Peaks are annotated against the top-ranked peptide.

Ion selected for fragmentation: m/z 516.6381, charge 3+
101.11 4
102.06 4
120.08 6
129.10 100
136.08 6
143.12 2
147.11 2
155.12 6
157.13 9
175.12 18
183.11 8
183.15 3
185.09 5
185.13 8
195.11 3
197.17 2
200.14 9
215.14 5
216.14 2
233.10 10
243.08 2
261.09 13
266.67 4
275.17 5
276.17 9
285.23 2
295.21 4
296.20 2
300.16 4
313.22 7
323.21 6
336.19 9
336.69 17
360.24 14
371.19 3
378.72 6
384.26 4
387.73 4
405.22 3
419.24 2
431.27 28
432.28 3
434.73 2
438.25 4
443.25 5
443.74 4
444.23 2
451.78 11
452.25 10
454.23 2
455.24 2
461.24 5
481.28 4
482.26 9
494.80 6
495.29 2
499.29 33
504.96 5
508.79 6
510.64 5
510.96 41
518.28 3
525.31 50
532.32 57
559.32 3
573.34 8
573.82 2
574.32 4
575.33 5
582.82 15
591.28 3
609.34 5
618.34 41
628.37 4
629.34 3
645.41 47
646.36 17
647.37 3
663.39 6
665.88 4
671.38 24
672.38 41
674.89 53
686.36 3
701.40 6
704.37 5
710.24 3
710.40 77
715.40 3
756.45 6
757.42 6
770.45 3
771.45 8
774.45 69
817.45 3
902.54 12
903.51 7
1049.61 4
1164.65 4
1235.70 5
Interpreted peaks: 101.11 a1, 102.06 imm(E), 120.08 imm(F), 157.13 int AI-CO, 175.12 y1, 183.11 b2-NH3, 185.13 int AI, 200.14 b2, 215.14 int LT, 216.14 y4^2+, 266.67 y5^2+, 276.17 int FK, 285.23 a3, 295.21 b3-H2O, 296.20 b3-NH3, 300.16 int IAD, 313.22 b3, 323.21 y6^2+, 360.24 y3, 378.72 b7-H2O^2+, 384.26 b4, 387.73 b7^2+, 431.27 y4, 443.25 b8-H2O^2+, 443.74 b8-NH3^2+, 451.78 y8^2+, 452.25 b8^2+, 481.28 b5-H2O, 482.26 b5-NH3, 499.29 b5, 508.79 b9^2+, 510.64 precursor-H2O^3+, 510.96 precursor-NH3^3+, 525.31 y9^2+, 532.32 y5, 559.32 b10^2+, 573.82 y10-H2O^2+, 582.82 y10^2+, 609.34 y11-H2O^2+, 618.34 y11^2+, 629.34 b6-NH3, 645.41 y6, 646.36 b6, 665.88 y12-H2O^2+, 674.89 y12^2+, 701.40 y13-H2O^2+, 710.40 y13^2+, 756.45 b7-H2O, 774.45 b7, 902.54 y8, 1049.61 y9, 1164.65 y10
Best candidate: KAIADFKELTAGKR
Est. probability: 99%
Modifications: none | Formula: C69H118N20O20 | Precursor error: +6.0 ppm | Organism: Methanococcus maripaludis | Neutral mass: 1546.892 Da

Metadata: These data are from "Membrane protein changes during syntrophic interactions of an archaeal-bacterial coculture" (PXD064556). The study covers Nitratidesulfovibrio vulgaris str. Hildenborough and Methanococcus maripaludis S2. Recorded for this sample: material: whole cells; medium: CCMA medium, anaerobic, 37 °C; time: stationary phase. Proteins were subjected to digestion with trypsin. These are HCD spectra acquired on Orbitrap Exploris 480.